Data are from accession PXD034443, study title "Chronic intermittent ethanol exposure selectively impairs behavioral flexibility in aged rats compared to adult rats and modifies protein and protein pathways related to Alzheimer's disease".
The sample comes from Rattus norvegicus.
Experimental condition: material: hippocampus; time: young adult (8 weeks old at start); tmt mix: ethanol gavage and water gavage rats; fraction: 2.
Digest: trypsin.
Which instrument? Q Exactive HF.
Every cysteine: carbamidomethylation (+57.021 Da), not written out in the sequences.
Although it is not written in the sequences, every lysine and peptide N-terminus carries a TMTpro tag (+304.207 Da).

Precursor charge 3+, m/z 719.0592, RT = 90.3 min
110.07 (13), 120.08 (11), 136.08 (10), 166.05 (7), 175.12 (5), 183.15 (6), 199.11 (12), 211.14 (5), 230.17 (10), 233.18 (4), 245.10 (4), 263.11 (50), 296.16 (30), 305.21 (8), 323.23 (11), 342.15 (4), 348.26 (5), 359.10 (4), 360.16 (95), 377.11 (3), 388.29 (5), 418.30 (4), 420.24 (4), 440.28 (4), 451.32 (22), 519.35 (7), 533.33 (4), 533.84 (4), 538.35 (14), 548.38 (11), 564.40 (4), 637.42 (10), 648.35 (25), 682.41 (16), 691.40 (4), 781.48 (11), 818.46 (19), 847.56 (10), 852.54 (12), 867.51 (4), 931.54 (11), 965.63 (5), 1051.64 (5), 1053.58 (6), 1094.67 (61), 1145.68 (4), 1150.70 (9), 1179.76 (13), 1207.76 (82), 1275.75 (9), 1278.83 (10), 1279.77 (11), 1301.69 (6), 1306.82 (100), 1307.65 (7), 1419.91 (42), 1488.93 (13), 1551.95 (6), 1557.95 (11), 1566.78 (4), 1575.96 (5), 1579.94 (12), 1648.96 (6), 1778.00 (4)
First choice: KDLEIVLCSEPPM(+15.99)
How sure: probable, 95%
Alternatives: none
Elemental formula: C82[13C]14H161N17[15N]4O29S2 | Calculated monoisotopic mass: 2154.1562 Da | Precursor error: -0.2 ppm | Backbone bonds with an ion: 10 of 12 | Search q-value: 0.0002 | Protein's organism: Rattus norvegicus | Measured neutral mass: 2154.156 Da | Order not shown by the fragments: K1-D2, S9-E10
Interpreted peaks: 1306.82 = b6, 360.16 = y3, 1207.76 = b5, 1094.67 = b4, 263.11 = y2, 1419.91 = b7, 296.16 = y3-CH4SO, 1179.76 = a5, 1579.94 = b8, 199.11 = y2-CH4SO, 852.54 = b2, 1278.83 = a6, 305.21 = whole tag, 166.05 = y1, 1551.95 = a8, 1648.96 = b9-H2O, 965.63 = b3, 1778.00 = b10-H2O, 245.10 = y2-H2O, 342.15 = y3-H2O, 359.10 = internal CSE-H2O, 377.11 = internal CSE